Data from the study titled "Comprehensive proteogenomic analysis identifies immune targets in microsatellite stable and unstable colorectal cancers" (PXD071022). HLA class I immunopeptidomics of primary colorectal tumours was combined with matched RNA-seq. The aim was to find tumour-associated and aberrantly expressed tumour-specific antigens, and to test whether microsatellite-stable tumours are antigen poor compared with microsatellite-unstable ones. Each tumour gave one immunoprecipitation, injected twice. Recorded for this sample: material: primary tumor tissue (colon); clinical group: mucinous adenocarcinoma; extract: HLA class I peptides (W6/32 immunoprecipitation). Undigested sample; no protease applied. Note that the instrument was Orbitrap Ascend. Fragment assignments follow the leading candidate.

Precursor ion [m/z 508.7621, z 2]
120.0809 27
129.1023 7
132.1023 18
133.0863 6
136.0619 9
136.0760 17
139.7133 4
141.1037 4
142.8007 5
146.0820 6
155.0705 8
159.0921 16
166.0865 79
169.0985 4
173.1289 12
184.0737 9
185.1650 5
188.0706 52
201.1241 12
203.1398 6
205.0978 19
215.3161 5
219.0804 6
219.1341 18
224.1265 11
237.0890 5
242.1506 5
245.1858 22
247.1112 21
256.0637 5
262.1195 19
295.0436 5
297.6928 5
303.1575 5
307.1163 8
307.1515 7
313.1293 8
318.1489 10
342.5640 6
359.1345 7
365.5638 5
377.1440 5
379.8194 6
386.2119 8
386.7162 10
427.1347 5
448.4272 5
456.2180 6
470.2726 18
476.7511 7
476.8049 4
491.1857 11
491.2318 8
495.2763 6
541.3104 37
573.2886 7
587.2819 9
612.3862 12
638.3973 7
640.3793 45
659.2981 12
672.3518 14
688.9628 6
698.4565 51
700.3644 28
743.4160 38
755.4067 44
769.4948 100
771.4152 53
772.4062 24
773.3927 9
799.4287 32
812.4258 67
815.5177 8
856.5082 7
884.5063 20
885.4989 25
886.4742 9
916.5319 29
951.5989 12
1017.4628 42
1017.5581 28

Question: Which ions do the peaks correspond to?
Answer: y1 +W 205.0978, y2 +G 262.1195, y3 +D 377.1440, b4 470.2726, b5 +A 541.3104, b6 +V 640.3793, b7 +D 755.4067, b8 +G 812.4258, y3-H2O 359.1345, a6 612.3862, W immonium 159.0921

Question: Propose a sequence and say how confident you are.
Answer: RVVDAVDGW
Confidence: 99%
Further peaks fit a co-eluting peptide: VM[+15.9949]APRTVLL/2 at m/z 508.30, with y1 132.1023, y2 245.1858, b2 247.1112, b3 318.1489, b6 672.3518, y6 698.4565, y7 769.4948, b7 771.4152, b8 884.5063, y8 916.5319